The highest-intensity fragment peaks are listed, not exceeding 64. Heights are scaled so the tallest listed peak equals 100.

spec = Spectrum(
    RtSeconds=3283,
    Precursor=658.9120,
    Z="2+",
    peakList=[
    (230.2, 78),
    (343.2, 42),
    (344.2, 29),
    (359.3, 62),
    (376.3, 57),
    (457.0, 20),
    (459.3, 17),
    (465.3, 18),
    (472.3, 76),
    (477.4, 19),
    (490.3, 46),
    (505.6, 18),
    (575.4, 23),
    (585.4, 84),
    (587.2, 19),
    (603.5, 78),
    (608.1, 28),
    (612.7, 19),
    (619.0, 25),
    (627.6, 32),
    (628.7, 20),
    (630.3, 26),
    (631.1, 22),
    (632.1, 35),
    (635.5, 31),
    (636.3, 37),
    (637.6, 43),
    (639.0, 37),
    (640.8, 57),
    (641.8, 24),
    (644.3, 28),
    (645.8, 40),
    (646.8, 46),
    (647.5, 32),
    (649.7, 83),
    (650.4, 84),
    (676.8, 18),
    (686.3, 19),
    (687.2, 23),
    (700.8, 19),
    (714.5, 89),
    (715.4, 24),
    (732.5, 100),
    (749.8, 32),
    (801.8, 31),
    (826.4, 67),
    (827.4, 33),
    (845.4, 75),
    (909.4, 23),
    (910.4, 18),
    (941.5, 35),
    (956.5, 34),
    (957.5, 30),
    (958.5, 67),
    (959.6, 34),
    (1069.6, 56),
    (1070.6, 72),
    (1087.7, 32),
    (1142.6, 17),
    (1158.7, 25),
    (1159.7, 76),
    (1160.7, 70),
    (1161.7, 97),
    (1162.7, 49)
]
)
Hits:
#1 [+229.1629]-ELIELNK[+229.1629]: confident, 99%
Chemical formula: C54[13C]8H107N11[15N]2O17 | Error: -1.7 ppm | Matched intensity: 30% | Bond coverage: 6 of 6 | Source protein: Chromosome-associated kinesin KIF4 (Kif4, P33174) | Protein positions: 526-532 | Precursor neutral mass: 1315.809 Da
Marked peaks:
  359.3 b1
  376.3 y1
  472.3 b2
  490.3 y2
  585.4 b3
  603.5 y3
  649.7 p-H2O^2
  714.5 b4
  732.5 y4
  941.5 b6
  958.5 y6
  959.6 y6 isotope

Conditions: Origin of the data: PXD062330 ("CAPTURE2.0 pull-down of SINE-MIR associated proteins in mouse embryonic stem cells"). The sample under study is from Mus musculus. Conditions of this sample: strain: embryonic stem cells; material: cells; extract: CAPTURE2.0 biotin pull-down (biotinylated dCas9 with MIR-targeting sgRNAs). Peptides were generated by digestion with trypsin. The measurements used Orbitrap Eclipse as the mass spectrometer and CID for fragmentation. Fragments were measured at unit resolution, so match them within 0.5 m/z.